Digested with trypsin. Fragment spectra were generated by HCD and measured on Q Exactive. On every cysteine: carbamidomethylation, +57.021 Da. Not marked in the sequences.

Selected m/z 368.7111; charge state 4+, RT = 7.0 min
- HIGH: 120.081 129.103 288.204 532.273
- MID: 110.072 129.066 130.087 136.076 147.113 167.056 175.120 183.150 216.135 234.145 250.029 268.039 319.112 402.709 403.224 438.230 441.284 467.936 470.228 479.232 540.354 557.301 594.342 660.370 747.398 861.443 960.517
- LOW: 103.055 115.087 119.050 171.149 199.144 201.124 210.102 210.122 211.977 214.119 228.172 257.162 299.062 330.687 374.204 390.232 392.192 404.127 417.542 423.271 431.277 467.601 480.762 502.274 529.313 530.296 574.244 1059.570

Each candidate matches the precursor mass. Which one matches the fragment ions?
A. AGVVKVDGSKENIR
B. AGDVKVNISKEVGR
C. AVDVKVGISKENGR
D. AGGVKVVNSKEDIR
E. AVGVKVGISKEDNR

The answer is D, AGGVKVVNSKEDIR. Match counts for b and y ions: 4 for A, 3 for B, 2 for C, 15 for D and 3 for E.

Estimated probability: 0.99
What each peak is: 129.066 is b2; 175.120 is y1; 214.119 is int. GGV; 288.204 is y2; 330.687 is y5++; 374.204 is y6++; 441.284 is int. KVVN; 467.601 is y13+++; 480.762 is y8++; 530.296 is y9++; 532.273 is y4; 594.342 is y10++; 660.370 is y5; 747.398 is y6; 861.443 is y7; 960.517 is y8; 1059.570 is y9